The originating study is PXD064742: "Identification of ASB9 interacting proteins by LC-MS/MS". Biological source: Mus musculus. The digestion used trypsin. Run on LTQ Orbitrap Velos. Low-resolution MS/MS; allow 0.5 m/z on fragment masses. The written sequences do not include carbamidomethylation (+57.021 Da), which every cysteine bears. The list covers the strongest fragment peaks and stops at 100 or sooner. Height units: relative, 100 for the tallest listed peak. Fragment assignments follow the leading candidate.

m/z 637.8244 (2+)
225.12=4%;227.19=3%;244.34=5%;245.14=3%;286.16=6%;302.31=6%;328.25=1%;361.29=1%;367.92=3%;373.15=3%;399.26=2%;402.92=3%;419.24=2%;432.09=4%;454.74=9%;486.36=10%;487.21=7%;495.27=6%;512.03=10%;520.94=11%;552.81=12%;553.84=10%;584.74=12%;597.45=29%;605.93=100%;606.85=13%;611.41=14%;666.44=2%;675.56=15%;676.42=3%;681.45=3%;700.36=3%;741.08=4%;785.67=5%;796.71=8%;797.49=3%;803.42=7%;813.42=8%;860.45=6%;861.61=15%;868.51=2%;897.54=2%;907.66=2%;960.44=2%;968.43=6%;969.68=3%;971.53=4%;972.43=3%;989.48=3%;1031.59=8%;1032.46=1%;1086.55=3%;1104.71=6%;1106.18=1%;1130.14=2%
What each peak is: y6+ (675.56) | y10++ (552.81) | y9-H2O++ (486.36) | b8+ (813.42) | b10+ (1031.59) | y7+ (803.42) | y9++ (495.27) | y8+ (860.45) | b3+ (286.16) | y9-H2O+ (971.53) | y9+ (989.48) | y10-H2O+ (1086.55) | b7-H2O+ (681.45) | y2-NH3+ (227.19) | y6+ M+1 (676.42) | b9+ (960.44) | b10+ M+1 (1032.46)
Shortlist:
- AVDEGKVNM(ox)APK 99%
Modifications: oxidation on M9
Molecular formula: C53H91N15O19S
Theoretical neutral mass: 1273.6336 Da
Matched intensity: 24%
Bonds covered: 8 of 11
Measured neutral mass: 1273.634 Da
Order not fixed by the main ion series: A1-V2, V7-N8, P11-K12